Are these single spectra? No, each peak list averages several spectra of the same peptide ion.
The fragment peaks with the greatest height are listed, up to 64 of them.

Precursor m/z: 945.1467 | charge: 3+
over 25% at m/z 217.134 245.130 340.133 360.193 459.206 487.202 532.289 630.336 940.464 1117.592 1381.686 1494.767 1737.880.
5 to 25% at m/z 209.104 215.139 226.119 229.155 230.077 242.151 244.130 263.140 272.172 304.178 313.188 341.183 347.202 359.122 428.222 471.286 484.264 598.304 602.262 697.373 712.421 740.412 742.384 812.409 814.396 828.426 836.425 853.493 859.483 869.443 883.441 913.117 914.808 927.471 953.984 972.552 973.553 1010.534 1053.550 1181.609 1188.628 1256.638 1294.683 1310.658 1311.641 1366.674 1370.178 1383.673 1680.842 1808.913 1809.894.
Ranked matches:
  DNEVDKILGLEIGADDYITKPFN(deam)PR 90%
Modifications: deamidation on N23
Molecular formula: C126H197N31O43
Protein's organism: Escherichia coli
Assigned peaks: 359.122 -> b3, 1010.534 -> y18(2+), 953.984 -> y17(2+), 814.396 -> b7, 927.471 -> b8, 230.077 -> b2, 272.172 -> y2, 973.553 -> y8, 1188.628 -> y21(2+), 1366.674 -> y11, 742.384 -> y6-NH3

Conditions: The analysed material came from Escherichia coli. Fragmentation was done with HCD.